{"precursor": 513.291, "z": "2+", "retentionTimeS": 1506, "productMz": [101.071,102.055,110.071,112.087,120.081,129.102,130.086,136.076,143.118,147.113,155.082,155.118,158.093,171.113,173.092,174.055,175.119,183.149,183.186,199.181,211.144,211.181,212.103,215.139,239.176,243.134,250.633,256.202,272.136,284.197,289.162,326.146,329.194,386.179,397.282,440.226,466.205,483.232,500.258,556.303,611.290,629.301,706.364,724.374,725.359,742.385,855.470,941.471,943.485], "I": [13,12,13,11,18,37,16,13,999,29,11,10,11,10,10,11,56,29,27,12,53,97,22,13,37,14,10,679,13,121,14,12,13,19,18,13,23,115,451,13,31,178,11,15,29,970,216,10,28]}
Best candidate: [+57.0215]-LILEPNNR
Estimated confidence: good
Other possibilities: nothing close
Mods: carbamidomethylation on the N-terminus
Formula: C44H76N14O14
Theoretical neutral mass: 1024.5665 Da
Bonds covered: 6 of 7
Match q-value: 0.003
Organism: Mus musculus
Precursor neutral mass: 1024.567 Da
Order taken from the database: P5-N6
Explained peaks: 102.055 [immonium E], 112.087 [immonium R-17], 143.118 [a1], 158.093 [y1-17], 171.113 [b1], 175.119 [y1], 212.103 [internal PN], 215.139 [internal LE-28], 243.134 [internal LE], 250.633 [y4^2], 256.202 [a2], 272.136 [y2-17], 284.197 [b2], 289.162 [y2], 326.146 [internal PNN], 386.179 [y3-17], 397.282 [b3], 483.232 [y4-17], 500.258 [y4], 611.290 [y5-18], 629.301 [y5], 724.374 [y6-18], 725.359 [y6-17], 742.385 [y6], 855.470 [y7]

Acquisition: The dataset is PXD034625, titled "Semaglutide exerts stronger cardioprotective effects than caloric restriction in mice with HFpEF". The biological material was derived from Mus musculus. Recorded for this sample: material: blood plasma. Protein digestion was performed with trypsin. The technique used to fragment the peptides was HCD.